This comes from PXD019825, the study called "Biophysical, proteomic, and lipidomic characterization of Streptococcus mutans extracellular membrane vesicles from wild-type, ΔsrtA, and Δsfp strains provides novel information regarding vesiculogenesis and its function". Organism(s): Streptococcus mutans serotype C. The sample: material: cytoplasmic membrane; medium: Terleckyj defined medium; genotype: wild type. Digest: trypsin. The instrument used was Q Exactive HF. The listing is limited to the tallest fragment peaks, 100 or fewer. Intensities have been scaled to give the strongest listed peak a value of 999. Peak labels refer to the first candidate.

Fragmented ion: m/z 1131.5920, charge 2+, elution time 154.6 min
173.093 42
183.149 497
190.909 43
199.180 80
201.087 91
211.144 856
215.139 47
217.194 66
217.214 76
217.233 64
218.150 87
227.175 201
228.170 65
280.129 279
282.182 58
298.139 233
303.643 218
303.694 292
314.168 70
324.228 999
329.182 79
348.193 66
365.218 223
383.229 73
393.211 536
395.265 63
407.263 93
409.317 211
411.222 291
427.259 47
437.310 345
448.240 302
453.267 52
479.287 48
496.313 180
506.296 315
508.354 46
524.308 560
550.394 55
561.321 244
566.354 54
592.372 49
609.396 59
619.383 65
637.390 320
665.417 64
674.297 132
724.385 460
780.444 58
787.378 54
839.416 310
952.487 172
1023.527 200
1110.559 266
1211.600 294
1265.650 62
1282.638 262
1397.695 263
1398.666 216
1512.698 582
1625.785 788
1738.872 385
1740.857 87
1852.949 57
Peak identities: 218.150 y(2) +AK | 448.240 y(4) +TE | 561.321 y(5) +L | 724.385 y(6) +Y | 839.416 y(7) +D | 952.487 y(8) +L | 1023.527 y(9) +A | 1110.559 y(10) +S | 1211.600 y(11) +T | 1282.638 y(12) +A | 1397.695 y(13) +D | 1512.698 y(14) +D | 1625.785 y(15) +L | 1738.872 y(16) +I | 201.087 b(2) +EA | 298.139 b(3) +P | 411.222 b(4) +L | 524.308 b(5) +L | 637.390 b(6) +I | 329.182 y(3)-H2O | 280.129 b(3)-H2O | 393.211 b(4)-H2O | 506.296 b(5)-H2O | 619.383 b(6)-H2O | 173.093 a(2) | 383.229 a(4) | 496.313 a(5) | 609.396 a(6) | 183.149 PL-CO internal | 199.180 LL-CO internal | 211.144 PL internal | 215.139 LT internal | 227.175 LL internal | 282.182 APL internal | 324.228 PLL internal | 395.265 APLL internal | 437.310 PLLI internal | 550.394 PLLIL internal | 665.417 PLLILD internal
Top candidate: EAPLLILDDATSALDYLTEAK 0.99
Modified residues: none
Calculated mass: 2261.1679 Da
Error: +0.7 ppm
Intensity explained: 82%
Bond coverage: 17 of 20
Protein match: ABC transporter ATP-binding protein (IGS65_002850, A0AAX1K4I5)
Residues: 488-508
Species: Streptococcus mutans
Neutral mass: 2261.169 Da